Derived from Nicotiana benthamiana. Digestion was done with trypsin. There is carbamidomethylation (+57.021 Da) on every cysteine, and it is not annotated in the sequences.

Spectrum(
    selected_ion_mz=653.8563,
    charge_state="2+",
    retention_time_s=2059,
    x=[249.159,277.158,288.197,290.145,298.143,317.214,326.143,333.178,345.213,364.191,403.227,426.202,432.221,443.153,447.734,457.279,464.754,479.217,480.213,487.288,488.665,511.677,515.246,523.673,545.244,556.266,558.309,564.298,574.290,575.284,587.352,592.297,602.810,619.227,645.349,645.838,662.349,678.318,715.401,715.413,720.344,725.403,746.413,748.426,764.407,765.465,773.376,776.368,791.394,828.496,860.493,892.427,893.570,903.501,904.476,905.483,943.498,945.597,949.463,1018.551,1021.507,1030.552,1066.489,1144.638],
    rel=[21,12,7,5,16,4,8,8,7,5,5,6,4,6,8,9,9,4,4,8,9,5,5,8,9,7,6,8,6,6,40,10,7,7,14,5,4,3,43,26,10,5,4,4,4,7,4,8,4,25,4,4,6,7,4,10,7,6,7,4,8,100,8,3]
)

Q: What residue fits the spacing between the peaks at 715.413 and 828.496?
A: The step is 113.083; leucine or isoleucine (L/I) has residue mass 113.084 and matches it.

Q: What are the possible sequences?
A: {"YLSDLQALDLR": "99%"}

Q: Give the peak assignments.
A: y3+ = 403.227 | y5+ = 587.352 | y6+ = 715.413 | y7+ = 828.496 | y9+ = 1030.552 | b2+ = 277.158 | b3+ = 364.191 | b4+ = 479.217 | b5+ = 592.297 | b6+ = 720.344 | b7+ = 791.394 | b8+ = 904.476 | b5-H2O+ = 574.290 | b7-H2O+ = 773.376 | a2+ = 249.159 | p-NH3++ = 645.349

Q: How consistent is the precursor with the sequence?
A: The mass error is +4.0 ppm, as the calculated m/z is 653.8537.

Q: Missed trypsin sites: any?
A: It has none.

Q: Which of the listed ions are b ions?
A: b2, b3, b4, b5, b6, b7 and b8.